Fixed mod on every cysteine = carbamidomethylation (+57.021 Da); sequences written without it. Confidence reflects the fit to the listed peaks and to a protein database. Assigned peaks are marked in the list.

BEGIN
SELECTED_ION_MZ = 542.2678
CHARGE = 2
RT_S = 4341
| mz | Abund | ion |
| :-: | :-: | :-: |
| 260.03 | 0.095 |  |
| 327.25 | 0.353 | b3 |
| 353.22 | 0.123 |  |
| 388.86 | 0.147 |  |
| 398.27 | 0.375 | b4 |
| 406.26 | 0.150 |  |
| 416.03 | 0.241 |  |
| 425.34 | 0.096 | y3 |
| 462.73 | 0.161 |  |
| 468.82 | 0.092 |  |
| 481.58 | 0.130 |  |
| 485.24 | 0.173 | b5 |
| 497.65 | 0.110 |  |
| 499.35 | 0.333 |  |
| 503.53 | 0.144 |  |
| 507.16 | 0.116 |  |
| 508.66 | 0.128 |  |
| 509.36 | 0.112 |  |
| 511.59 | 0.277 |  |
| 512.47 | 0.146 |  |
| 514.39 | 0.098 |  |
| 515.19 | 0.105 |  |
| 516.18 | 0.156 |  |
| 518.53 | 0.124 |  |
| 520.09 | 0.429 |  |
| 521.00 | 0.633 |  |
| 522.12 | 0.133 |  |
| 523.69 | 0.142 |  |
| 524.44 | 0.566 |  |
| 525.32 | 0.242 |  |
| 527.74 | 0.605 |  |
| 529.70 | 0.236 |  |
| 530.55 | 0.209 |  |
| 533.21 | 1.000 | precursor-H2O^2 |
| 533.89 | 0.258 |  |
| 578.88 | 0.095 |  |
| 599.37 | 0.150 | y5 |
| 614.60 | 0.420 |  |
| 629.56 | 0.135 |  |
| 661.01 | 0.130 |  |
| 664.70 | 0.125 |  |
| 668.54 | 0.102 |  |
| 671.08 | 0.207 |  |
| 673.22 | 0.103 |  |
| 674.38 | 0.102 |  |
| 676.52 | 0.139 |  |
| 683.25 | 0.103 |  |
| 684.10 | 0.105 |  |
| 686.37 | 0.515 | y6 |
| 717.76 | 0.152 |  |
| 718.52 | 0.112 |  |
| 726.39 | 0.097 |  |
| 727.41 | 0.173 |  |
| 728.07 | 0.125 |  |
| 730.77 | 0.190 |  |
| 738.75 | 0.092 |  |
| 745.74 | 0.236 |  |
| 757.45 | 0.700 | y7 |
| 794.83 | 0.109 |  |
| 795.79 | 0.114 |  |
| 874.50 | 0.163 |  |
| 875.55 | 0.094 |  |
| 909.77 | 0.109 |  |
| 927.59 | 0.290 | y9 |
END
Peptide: [+43.0058]-IGLASSSDYK (confidence 90%)
PTMs: carbamylation on the N-terminus; Molecular formula: C46H74N12O18; Precursor error: -3.1 ppm; Backbone bonds with an ion: 5 of 9; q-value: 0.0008; Protein: Putative phosphatase YhcW (yhcW, P54607); Residues: 104-113; Taxon: Bacillus subtilis

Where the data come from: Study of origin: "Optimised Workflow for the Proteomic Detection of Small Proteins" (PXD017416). Organism: Bacillus subtilis subsp. subtilis str. 168. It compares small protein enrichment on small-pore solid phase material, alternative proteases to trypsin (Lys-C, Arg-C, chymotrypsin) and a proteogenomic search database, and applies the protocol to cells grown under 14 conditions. Protease: trypsin. Fragment ions were generated by CID. Fragment tolerance: 0.5 m/z.